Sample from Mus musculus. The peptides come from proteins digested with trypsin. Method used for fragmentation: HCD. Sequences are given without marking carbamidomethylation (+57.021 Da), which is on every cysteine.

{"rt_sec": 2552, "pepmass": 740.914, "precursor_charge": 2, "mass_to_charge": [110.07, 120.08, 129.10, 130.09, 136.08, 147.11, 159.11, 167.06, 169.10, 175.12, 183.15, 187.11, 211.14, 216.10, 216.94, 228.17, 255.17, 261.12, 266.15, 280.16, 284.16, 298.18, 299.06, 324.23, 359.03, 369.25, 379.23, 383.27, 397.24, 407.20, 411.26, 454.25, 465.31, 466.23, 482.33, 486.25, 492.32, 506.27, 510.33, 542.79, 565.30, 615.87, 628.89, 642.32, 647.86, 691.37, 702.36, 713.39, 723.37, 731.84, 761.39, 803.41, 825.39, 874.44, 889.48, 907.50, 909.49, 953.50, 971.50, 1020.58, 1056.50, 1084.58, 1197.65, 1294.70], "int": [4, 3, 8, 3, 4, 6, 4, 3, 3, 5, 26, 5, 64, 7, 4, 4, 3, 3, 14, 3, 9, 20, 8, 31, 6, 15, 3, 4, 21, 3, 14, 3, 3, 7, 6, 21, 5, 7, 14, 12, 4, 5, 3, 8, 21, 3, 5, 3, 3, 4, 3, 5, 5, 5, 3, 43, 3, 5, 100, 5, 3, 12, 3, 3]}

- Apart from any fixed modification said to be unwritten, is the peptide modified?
  Yes. The peptide carries the following: oxidation on M12.

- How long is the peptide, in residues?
  A total of 14 residues.

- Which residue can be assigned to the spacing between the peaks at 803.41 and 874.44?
  The gap comes to 71.03. The residue that fits is alanine (A), residue mass 71.04.

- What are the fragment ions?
  y1 (147.11); y4 (466.23); y5 (565.30); y6 (702.36); y7 (803.41); y8 (874.44); y9 (971.50); y9^2+ (486.25); y10 (1084.58); y10^2+ (542.79); y12^2+ (647.86); y13^2+ (691.37); b2 (187.11); b3 (284.16); b4 (397.24); b5 (510.33); y1-H2O (129.10); y1-NH3 (130.09); y9-CH4SO (907.50); y9-CH4SO^2+ (454.25); y10-CH4SO (1020.58); y12-CH4SO^2+ (615.87); b2-H2O (169.10); b3-H2O (266.15); b4-H2O (379.23); b5-H2O (492.32); a2 (159.11); a4 (369.25); a5 (482.33); internal-PL-CO (183.15); internal-PL (211.14); internal-SPL-H2O (280.16); internal-SPL (298.18); internal-PLL (324.23); internal-PATH (407.20); internal-SPLL (411.26); internal-PATHV (506.27); imm(H) (110.07)

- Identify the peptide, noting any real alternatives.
  VSPLLPATHVTM[Oxidation]AK (secure, 99%)

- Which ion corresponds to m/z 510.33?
  The signal at m/z 510.33 corresponds to b5, namely the first 5 residues (VSPLL), charge 1+.

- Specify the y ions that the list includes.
  y1, y4, y5, y6, y7, y8, y9, y10, y12 and y13.